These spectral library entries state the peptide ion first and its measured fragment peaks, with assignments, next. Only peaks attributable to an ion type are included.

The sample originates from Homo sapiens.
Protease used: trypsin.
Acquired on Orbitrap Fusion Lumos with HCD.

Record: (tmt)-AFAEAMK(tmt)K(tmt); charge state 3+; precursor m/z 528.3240
120.080, 9 (Imm-F)
230.170, 100 (intact tag)
273.212, 19 (a1)
301.208, 37 (b1)
367.271, 7 (y2++)
376.277, 36 (y1)
420.282, 9 (a2)
432.792, 9 (y3++)
448.276, 18 (b2)
468.310, 34 (y4++)
519.314, 18 (b3)
522.319, 5 (parent-H2O+++)
532.831, 18 (y5++)
568.350, 27 (y6++)
604.349, 14 (b7++)
620.363, 5 (a4)
641.883, 56 (y7++)
648.356, 33 (b4)
719.395, 19 (b5)
733.528, 7 (y2)
850.433, 9 (b6)
864.579, 7 (y3)
Reliability: 0.99

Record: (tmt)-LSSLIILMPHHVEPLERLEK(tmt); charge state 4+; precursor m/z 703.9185
110.071, 19 (Imm-H)
207.124, 13 (internal PH-CO)
209.139, 6 (internal HV-CO)
230.170, 24 (intact tag)
235.119, 36 (internal PH)
237.133, 5 (internal HV)
275.125, 6 (internal HH)
343.255, 7 (b1)
372.178, 12 (internal PHH)
376.276, 13 (y1)
387.755, 6 (y4++)
471.246, 4 (internal PHHV)
493.624, 13 (y10+++)
493.958, 19 (y10+++ iso1)
505.321, 6 (y2)
517.318, 11 (b3)
539.309, 10 (y11+++)
557.345, 35 (y7++)
571.660, 16 (y12+++)
571.995, 21 (y12+++ iso1)
600.288, 5 (internal PHHVE)
602.407, 6 (a4)
612.388, 4 (b4-H2O)
615.341, 4 (y13+++)
618.401, 6 (y3)
621.869, 21 (y8++)
630.403, 55 (b4)
667.912, 4 (b10++)
671.402, 44 (y9++)
671.902, 50 (y9++ iso1)
731.422, 3 (y10-NH3++)
731.926, 5 (y10-NH3++ iso1)
739.931, 69 (y10++)
740.432, 100 (y10++ iso1)
743.486, 100 (b5)
808.459, 21 (y11++)
808.960, 38 (y11++ iso1)
848.479, 5 (y12-NH3++)
850.492, 4 (b13++)
856.570, 81 (b6)
856.985, 57 (y12++)
922.504, 10 (y13++)
923.008, 19 (y13++ iso1)
969.653, 48 (b7)
1096.651, 5 (y7-NH3)
1100.693, 16 (b8)
1113.680, 13 (y7)
1242.721, 8 (y8)
1341.792, 8 (y9)
1478.854, 4 (y10)
Reliability: 0.99